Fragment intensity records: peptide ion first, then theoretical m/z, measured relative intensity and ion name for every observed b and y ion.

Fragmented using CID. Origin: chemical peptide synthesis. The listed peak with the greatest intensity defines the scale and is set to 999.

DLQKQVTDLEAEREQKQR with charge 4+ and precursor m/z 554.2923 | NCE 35
175.119 79 y1
187.115 39 y4³⁺
216.140 12 y3²⁺
229.118 91 b2
230.129 17 y5³⁺
243.140 48 b4²⁺
280.169 28 y4²⁺
282.163 56 y6³⁺
303.178 47 y2
307.169 25 b5²⁺
325.177 52 y7³⁺
348.856 61 y8³⁺
356.703 78 b6²⁺
357.177 68 b3
407.227 127 b7²⁺
422.741 108 y6²⁺
429.565 243 y10³⁺
431.272 36 y3
464.740 100 b8²⁺
467.908 197 y11³⁺
485.272 143 b4
487.262 221 y7²⁺
509.598 38 b13³⁺
521.282 230 b9²⁺
522.781 793 y8²⁺
534.613 243 y13³⁺
559.331 28 y4
577.299 87 y14³⁺
585.804 108 b10²⁺
587.302 780 y9²⁺
595.299 65 b15³⁺
613.330 202 b5
619.997 457 y15³⁺
621.322 132 b11²⁺
637.997 41 b16³⁺
643.844 469 y10²⁺
662.684 184 y16³⁺
680.683 175 b17³⁺
688.374 49 y5
700.378 177 y17³⁺
701.358 999 y11²⁺
712.399 203 b6
751.882 405 y12²⁺
801.416 121 y13²⁺
813.446 68 b7
828.415 156 b14²⁺
844.475 19 y6
865.445 286 y14²⁺
892.445 10 b15²⁺
928.473 225 b8
929.492 91 y15²⁺
956.492 5 b16²⁺
973.517 2 y7
993.522 1 y16²⁺
1020.521 1 b17²⁺
1041.557 19 b9
1044.554 3 y8
1170.600 4 b10
1370.680 3 b12

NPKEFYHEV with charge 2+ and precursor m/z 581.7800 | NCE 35
212.103 18 b2
235.124 4 b4²⁺
247.129 15 y2
308.658 2 b5²⁺
340.198 28 b3
384.188 103 y3
390.190 1 b6²⁺
412.185 3 y6²⁺
458.719 244 b7²⁺
469.241 52 b4
476.232 693 y7²⁺
523.241 999 b8²⁺
524.759 453 y8²⁺
547.251 70 y4
616.309 33 b5
694.320 109 y5
779.372 70 b6
823.362 181 y6
916.431 155 b7
951.457 47 y7
1048.510 13 y8

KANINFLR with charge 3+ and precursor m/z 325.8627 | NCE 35
144.605 7 y2²⁺
175.119 723 y1
200.139 496 b2
214.137 27 b4²⁺
218.139 139 y3²⁺
271.158 486 b5²⁺
275.161 238 y4²⁺
288.203 624 y2
314.182 976 b3
331.703 63 y5²⁺
344.692 227 b6²⁺
388.724 27 y6²⁺
401.235 52 b7²⁺
424.243 52 y7²⁺
427.266 372 b4
435.271 999 y3
541.309 183 b5
549.314 95 y4
688.378 4 b6

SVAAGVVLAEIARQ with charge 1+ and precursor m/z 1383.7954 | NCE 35
386.203 2 b5
485.272 13 b6
487.299 144 y4
584.340 22 b7
616.341 13 y5
687.378 46 y6
697.424 20 b8
768.461 29 b9
800.462 55 y7
897.504 86 b10
899.531 38 y8
998.599 55 y9
1010.588 50 b11
1055.621 108 y10
1081.625 39 b12
1126.658 88 y11
1197.695 56 y12
1237.726 999 b13
1296.763 22 y13

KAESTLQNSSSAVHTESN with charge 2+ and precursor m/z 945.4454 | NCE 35
329.182 47 b3
349.135 7 y3
416.214 25 b4
450.183 55 y4
466.209 19 y9²⁺
480.243 3 b9²⁺
517.262 37 b5
523.759 8 b10²⁺
566.747 2 y11²⁺
567.275 18 b11²⁺
587.242 562 y5
630.346 186 b6
652.328 21 b13²⁺
686.310 144 y6
687.318 36 y13²⁺
720.857 392 b14²⁺
737.842 9 y14²⁺
757.348 130 y7
758.404 250 b7
771.381 444 b15²⁺
781.358 32 y15²⁺
835.903 831 b16²⁺
844.380 138 y8
872.447 173 b8
879.419 636 b17²⁺
881.398 124 y17²⁺
931.412 119 y9
959.479 93 b9
1018.444 179 y10
1046.511 123 b10
1132.487 278 y11
1133.543 212 b11
1204.580 211 b12
1260.545 147 y12
1303.649 999 b13
1373.629 85 y13
1440.708 258 b14
1474.677 62 y14
1541.755 13 b15
1561.709 101 y15
1670.798 5 b16
1690.751 40 y16
1761.789 36 y17

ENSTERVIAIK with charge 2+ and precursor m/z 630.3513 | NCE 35
244.093 35 b2
260.197 254 y2
272.197 24 y5²⁺
331.125 369 b3
331.234 369 y3
350.247 14 y6²⁺
359.162 12 b6²⁺
432.173 6 b4
444.318 178 y4
465.238 51 b8²⁺
465.293 51 y8²⁺
500.757 224 b9²⁺
508.809 121 y9²⁺
543.386 159 y5
557.299 80 b10²⁺
561.215 13 b5
565.830 677 y10²⁺
699.488 206 y6
717.316 78 b6
816.385 111 b7
828.530 44 y7
929.469 600 b8
929.578 600 y8
1000.506 999 b9
1016.610 127 y9
1113.590 989 b10
1130.653 21 y10

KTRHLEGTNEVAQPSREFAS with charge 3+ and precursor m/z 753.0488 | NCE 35
230.150 5 b2
305.153 2 y5²⁺
318.701 6 b5²⁺
324.155 7 y3
383.222 30 b6²⁺
386.251 10 b3
397.196 44 y7²⁺
411.733 9 b7²⁺
453.198 18 y4
462.257 29 b8²⁺
496.743 92 y9²⁺
519.278 33 b9²⁺
523.310 13 b4
546.278 61 y10²⁺
583.799 167 b10²⁺
610.799 36 y11²⁺
633.333 435 b11²⁺
636.394 174 b5
667.820 42 y12²⁺
668.852 366 b12²⁺
696.331 70 y6
718.344 999 y13²⁺
732.881 977 b13²⁺
765.437 31 b6
781.408 143 b14²⁺
793.384 637 y7
822.458 12 b7
824.924 34 b15²⁺
902.974 28 b16²⁺
921.442 150 y8
923.506 19 b8
936.448 30 y17²⁺
967.496 88 b17²⁺
992.480 341 y9
1014.498 11 y18²⁺
1037.549 16 b9
1041.030 108 b18²⁺
1065.022 132 y19²⁺
1076.548 85 b19²⁺
1091.548 62 y10
1166.591 93 b10
1220.591 17 y11
1265.660 19 b11
1334.634 4 y12
1336.697 36 b12
1435.681 2 y13
1464.755 7 b13
1492.703 10 y14

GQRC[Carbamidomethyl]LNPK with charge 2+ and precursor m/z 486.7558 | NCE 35
147.113 12 y1
186.087 2 b2
236.150 1 y4²⁺
244.166 32 y2
308.155 2 b5²⁺
316.165 9 y5²⁺
342.188 7 b3
358.208 17 y3
365.177 14 b6²⁺
394.216 7 y6²⁺
413.703 16 b7²⁺
458.245 999 y7²⁺
471.293 39 y4
502.219 6 b4
615.303 11 b5
631.323 4 y5
729.346 149 b6
787.424 4 y6
826.399 14 b7
915.483 11 y7

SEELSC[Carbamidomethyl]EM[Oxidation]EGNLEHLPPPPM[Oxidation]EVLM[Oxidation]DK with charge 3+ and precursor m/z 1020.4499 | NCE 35
311.167 5 y5²⁺
346.124 63 b3
409.175 11 y3
449.206 54 y7²⁺
459.209 79 b4
522.259 28 y4
546.241 128 b5
546.259 128 y9²⁺
594.786 124 y10²⁺
621.328 24 y5
643.312 999 y11²⁺
699.854 23 y12²⁺
706.271 23 b6
750.370 26 y6
768.383 45 y13²⁺
831.325 141 b14²⁺
832.905 100 y14²⁺
835.314 42 b7
887.867 419 b15²⁺
889.447 168 y15²⁺
897.406 11 y7
936.393 191 b16²⁺
946.468 87 y16²⁺
974.979 280 y17²⁺
982.349 46 b8
984.919 136 b17²⁺
994.458 67 y8
1033.446 11 b18²⁺
1039.500 89 y18²⁺
1081.972 11 b19²⁺
1091.511 215 y9
1111.392 68 b9
1113.018 232 y19²⁺
1155.490 8 b20²⁺
1168.413 57 b10
1177.539 240 y20²⁺
1188.564 403 y10
1257.555 375 y21²⁺
1269.545 148 b22²⁺
1282.456 42 b11
1285.617 750 y11
1301.071 964 y22²⁺
1326.087 40 b23²⁺
1357.613 182 y23²⁺
1395.540 48 b12
1398.701 32 y12
1399.605 42 b24²⁺
1422.134 39 y24²⁺
1457.119 53 b25²⁺
1524.583 49 b13
1535.760 3 y13
1661.642 5 b14
1664.802 7 y14
1774.726 291 b15
1777.886 16 y15
1871.779 19 b16
1948.951 1 y17

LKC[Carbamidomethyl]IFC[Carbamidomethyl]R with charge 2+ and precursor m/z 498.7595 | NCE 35
175.119 37 y1
242.186 147 b2
258.154 4 b4²⁺
298.155 2 y4²⁺
335.150 36 y2
378.170 16 y5²⁺
402.217 126 b3
442.217 153 y6²⁺
482.218 188 y3
515.301 27 b4
595.302 196 y4
662.369 16 b5
755.333 999 y5
822.400 22 b6
883.428 4 y6

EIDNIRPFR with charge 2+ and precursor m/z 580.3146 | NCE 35
175.119 38 y1
243.134 10 b2
288.174 9 y4²⁺
322.187 9 y2
344.716 35 y5²⁺
358.161 4 b3
371.198 4 b6²⁺
401.738 999 y6²⁺
419.240 283 y3
459.251 58 y7²⁺
472.204 19 b4
493.259 12 b8²⁺
515.793 478 y8²⁺
575.341 5 y4
585.288 8 b5
688.425 19 y5
741.389 129 b6
802.468 4 y6
838.442 4 b7
917.495 12 y7
985.510 94 b8
1030.579 7 y8

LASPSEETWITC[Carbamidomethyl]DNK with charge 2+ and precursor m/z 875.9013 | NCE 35
261.156 24 y2
272.160 13 b3
369.213 3 b4
376.183 26 y3
456.245 5 b5
468.716 2 y7²⁺
519.240 14 y8²⁺
536.213 104 y4
585.288 18 b6
637.261 427 y5
648.282 6 y10²⁺
691.798 9 y11²⁺
714.330 34 b7
740.325 999 y12²⁺
750.345 217 y6
783.841 800 y13²⁺
815.378 39 b8
819.359 18 y14²⁺
936.424 175 y7
1001.457 72 b9
1037.472 173 y8
1114.542 123 b10
1166.515 122 y9
1215.589 32 b11
1295.557 55 y10
1375.620 14 b12
1382.589 40 y11
1479.642 91 y12
1490.647 32 b13
1566.674 28 y13
1604.690 8 b14
1637.711 2 y14